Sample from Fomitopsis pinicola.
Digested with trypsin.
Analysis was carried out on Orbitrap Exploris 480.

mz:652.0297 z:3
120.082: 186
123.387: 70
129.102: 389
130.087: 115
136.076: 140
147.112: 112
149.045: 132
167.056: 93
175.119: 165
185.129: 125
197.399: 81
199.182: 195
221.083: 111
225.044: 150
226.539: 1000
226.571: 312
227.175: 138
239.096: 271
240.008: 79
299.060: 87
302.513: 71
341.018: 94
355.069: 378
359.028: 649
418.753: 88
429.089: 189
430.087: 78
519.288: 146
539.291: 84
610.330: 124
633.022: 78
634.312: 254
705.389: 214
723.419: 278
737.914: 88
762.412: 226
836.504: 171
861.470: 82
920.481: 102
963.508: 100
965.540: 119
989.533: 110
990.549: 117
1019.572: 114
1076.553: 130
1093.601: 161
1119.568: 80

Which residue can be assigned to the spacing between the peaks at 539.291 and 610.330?
A residue mass of 71.037, that of alanine (A), matches the observed gap of 71.039.

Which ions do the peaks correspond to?
175.119: y1
519.288: y5
634.312: y6
762.412: y7
861.470: y8
989.533: y9
633.022: y17³⁺
539.291: b5
610.330: b6
723.419: b7
836.504: b8
418.753: b8²⁺
965.540: b9
1093.601: b10
1076.553: b10-NH3
737.914: b14-H2O²⁺

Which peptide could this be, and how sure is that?
GRPLDAIIEQVKDGSTVR
Match confidence: 99%